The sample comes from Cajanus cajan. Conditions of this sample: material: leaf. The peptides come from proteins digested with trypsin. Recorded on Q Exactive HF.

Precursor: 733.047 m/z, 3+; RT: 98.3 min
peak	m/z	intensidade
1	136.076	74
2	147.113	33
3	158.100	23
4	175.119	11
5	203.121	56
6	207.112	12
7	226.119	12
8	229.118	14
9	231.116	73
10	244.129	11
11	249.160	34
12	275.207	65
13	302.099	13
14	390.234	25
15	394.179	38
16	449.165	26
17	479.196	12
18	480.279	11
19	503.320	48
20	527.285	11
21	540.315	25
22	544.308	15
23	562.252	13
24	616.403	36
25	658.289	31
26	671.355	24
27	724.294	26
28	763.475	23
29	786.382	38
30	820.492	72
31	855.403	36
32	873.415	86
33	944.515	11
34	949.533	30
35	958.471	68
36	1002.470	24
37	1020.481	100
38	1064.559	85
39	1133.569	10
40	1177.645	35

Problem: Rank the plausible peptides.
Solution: KPGGSLMDSFLDEGFILDKK
Match confidence: secure

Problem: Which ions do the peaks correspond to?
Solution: {"147.113": "y1", "229.118": "LD internal", "244.129": "DK internal", "275.207": "y2", "302.099": "DEG internal", "390.234": "y3", "449.165": "DEGF internal", "503.320": "y4", "540.315": "b6", "616.403": "y5", "671.355": "b7", "763.475": "y6", "786.382": "b8", "820.492": "y7", "855.403": "b9-H2O", "873.415": "b9", "949.533": "y8", "1002.470": "b10-H2O", "1020.481": "b10", "1064.559": "y9", "1133.569": "b11", "1177.645": "y10"}